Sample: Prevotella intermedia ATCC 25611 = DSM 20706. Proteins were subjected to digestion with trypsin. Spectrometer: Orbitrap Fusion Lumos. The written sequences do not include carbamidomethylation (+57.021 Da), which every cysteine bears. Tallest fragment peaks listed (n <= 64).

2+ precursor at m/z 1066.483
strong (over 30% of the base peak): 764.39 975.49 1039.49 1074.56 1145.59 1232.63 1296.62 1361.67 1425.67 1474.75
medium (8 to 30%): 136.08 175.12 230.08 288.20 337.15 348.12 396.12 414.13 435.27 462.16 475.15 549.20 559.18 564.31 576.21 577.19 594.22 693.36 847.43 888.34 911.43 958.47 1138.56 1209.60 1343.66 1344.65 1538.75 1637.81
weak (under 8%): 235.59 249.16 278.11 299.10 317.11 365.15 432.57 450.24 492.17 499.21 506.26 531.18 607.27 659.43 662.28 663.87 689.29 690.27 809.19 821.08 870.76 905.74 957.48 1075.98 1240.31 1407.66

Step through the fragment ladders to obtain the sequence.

The precursor at m/z 1066.483 with charge 2+ has a neutral mass of 2130.951 Da.

y ions read from the C-terminal end; the starting point is water plus a proton (19.018):
y1 175.12: +156.10 = R
y2 288.20: +113.08 = L/I
y3 435.27: +147.07 = F
y4 564.31: +129.04 = E
y5 693.36: +129.05 = E
y6 764.39: +71.03 = A
y7 911.43: +147.04 = M(+15.99)
y8 1039.49: +128.06 = Q
y9 1138.56: +99.07 = V
y10 1209.60: +71.04 = A
y11 1296.62: +87.02 = S
y12 1425.67: +129.05 = E
y13 1538.75: +113.08 = L/I
What remains between the final y ion and the whole peptide (MH+)? 593.21 = a gap that this step does not resolve

In the b series, reading runs from the N-terminus and begins at a proton (1.007):
b2 230.08: +229.07 = perhaps D + N (order unknown)
b3 317.11: +87.03 = S
b(n) 594.22: +277.11 = perhaps N + Y (order unknown)

Sequence with mass gaps: {229.07}S{277.11}LESAVQM[+15.9949]AEEFLR. Mass does not tell L from I, so L stands for either.

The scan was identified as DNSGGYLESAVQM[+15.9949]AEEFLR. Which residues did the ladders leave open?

- DN: calculated 229.070, observed 229.07
- GGY: calculated 277.106, observed 277.11
Peptide mass: 2130.953 Da (calculated).

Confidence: very high, 99%
Annotation:
ion	m/z
y(11)-CH4SO	1232.63
y(12)-CH4SO	1361.67
y(13)-CH4SO	1474.75
y(11)	1296.62
y(9)-CH4SO	1074.56
y(8)-CH4SO	975.49
y(8)	1039.49
y(6)	764.39
y(12)	1425.67
y(10)-CH4SO	1145.59
y(13)	1538.75
y(9)	1138.56
b(5)-NH3	414.13
y(7)-CH4SO	847.43
b(6)-NH3	577.19
imm(Y)	136.08
y(1)	175.12
y(4)	564.31
y(7)	911.43
b(2)	230.08
y(3)	435.27
y(10)	1209.60
b(6)	594.22
b(6)-H2O	576.21
y(2)	288.20
y(14)-CH4SO	1637.81
y(5)	693.36
b(3)	317.11
b(3)-H2O	299.10
internal-GGY	278.11
b(7)-NH3	690.27
b(7)-H2O	689.29
internal-SGGY	365.15
y(12)-H2O	1407.66